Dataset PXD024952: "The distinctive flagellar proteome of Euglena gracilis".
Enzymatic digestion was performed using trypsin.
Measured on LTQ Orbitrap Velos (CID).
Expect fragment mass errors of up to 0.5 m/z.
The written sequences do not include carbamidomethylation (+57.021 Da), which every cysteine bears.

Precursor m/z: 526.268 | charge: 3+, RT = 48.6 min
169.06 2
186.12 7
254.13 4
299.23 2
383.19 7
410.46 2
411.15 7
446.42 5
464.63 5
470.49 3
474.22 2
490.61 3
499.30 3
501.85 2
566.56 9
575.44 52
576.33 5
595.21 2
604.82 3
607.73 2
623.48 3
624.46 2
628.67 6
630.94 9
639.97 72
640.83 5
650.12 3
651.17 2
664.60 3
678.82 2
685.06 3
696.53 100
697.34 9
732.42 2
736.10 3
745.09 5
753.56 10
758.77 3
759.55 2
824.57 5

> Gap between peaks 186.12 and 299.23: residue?
They sit 113.11 apart, and that matches leucine or isoleucine (L/I) (residue mass 113.08).

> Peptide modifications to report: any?
Yes; oxidation on M9.

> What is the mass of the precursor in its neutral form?
Evaluating 3 × (m/z − 1.00728) gives 1575.782 Da.

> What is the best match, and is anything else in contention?
ANIEEELQM(+15.99)LKDK, probability 98%

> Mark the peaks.
ion	m/z
y_11^2+	696.53
y_10^2+	639.97
y_9^2+	575.44
y_12^2+	753.56
y_9-H2O^2+	566.56
y_10-H2O^2+	630.94
b_4-NH3	411.15
b_2	186.12
y_7^2+	446.42
b_3	299.23

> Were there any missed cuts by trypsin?
1, on the C-terminal side of K11.

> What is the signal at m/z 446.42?
At m/z 446.42: y_7^2+, corresponding to the last 7 residues (LQMLKDK), charge 2+.